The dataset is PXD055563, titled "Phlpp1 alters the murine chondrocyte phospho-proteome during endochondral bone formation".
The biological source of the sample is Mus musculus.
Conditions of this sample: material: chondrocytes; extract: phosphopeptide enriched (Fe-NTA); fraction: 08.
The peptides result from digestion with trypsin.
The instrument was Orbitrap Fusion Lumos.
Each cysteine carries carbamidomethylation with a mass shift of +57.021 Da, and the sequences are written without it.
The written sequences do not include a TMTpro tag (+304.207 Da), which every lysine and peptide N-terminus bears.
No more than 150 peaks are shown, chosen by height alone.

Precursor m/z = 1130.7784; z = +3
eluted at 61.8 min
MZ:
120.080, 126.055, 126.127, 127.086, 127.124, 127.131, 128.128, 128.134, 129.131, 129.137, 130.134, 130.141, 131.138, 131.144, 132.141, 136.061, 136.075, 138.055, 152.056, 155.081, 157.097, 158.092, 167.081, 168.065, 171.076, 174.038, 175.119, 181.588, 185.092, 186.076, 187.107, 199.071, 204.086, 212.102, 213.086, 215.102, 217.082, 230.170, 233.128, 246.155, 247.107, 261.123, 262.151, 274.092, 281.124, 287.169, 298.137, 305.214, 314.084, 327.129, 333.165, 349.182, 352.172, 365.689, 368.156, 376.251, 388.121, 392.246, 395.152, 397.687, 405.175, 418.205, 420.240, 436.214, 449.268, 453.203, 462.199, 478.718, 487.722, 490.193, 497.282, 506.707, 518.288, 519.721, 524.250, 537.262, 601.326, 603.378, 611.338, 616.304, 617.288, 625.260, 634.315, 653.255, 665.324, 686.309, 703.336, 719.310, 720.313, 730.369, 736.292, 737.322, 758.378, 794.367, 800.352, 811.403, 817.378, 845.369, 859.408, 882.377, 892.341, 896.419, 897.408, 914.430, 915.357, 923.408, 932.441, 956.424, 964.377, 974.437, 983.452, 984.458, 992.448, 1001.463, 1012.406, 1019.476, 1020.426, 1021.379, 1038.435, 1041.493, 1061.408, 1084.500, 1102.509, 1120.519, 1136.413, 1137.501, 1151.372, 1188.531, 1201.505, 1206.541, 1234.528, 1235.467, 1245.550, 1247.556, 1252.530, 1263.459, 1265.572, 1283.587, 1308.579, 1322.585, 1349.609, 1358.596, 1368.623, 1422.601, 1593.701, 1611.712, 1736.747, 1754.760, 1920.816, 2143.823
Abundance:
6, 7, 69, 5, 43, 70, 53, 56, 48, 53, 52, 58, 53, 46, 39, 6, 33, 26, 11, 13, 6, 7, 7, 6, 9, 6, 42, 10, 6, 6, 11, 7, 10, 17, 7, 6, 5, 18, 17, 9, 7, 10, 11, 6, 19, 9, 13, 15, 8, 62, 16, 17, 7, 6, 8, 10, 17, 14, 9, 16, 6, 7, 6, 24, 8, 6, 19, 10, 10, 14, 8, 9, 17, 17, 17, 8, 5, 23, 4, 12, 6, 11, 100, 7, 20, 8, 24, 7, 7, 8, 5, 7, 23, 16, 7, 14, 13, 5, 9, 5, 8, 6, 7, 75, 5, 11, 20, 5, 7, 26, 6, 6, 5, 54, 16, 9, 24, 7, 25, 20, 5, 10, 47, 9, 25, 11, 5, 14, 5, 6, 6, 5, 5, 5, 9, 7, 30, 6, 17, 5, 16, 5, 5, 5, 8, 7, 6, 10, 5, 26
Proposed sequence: SGS(ph)M(ox)EEDVDTSPGGDYYTSPNS(ph)PTSSSR
Est. probability: 0.99
Error: +0.2 ppm
Protein: Nuclear factor 1 C-type (Nfic, P70255)
Protein's organism: Mus musculus
Order not shown by the fragments: S3-E5, V8-S19, N21-S22
Fragment annotation: y1 175.12; y2 262.15; y3 349.18; y4 436.21; y5 537.26; y6 634.32; y8 915.36; y9 1012.41; y9^2+ 506.71; b1 392.25; b2 449.27; b5 892.34; b6 1021.38; b7 1136.41; y1-NH3 158.09; y4-H2O 418.21; y6-H2O 616.30; y6-NH3 617.29; y7-H3PO4 703.34; y7-H3PO4^2+ 352.17; y8-H3PO4 817.38; y9-H3PO4 914.43; y10-H3PO4 1001.46; y11-H3PO4 1102.51; y12-H3PO4 1265.57; y17-H3PO4 1754.76; b3-H3PO4 518.29; b4-H3PO4 665.32; b5-H3PO4 794.37; b6-H3PO4 923.41; b7-H3PO4 1038.44; b8-H3PO4 1137.50; b9-H3PO4 1252.53; internal PG-CO 127.09; internal PG 155.08; internal SP-CO 157.10; internal SP-H2O 167.08; internal SP 185.09; internal DV-CO 187.11; internal DT-H2O 199.07; internal PN 212.10; internal DV 215.10; internal DT 217.08; internal PGGD 327.13; internal PGGDY 490.19; internal PGGDYY 653.26; imm Y 136.08; whole tag 305.21; tag reporter 126.13; tag reporter 127.12; tag reporter 127.13; tag reporter 128.13; tag reporter 128.13; tag reporter 129.13; tag reporter 129.14; tag reporter 130.13; tag reporter 130.14; tag reporter 131.14; tag reporter 131.14; tag reporter 132.14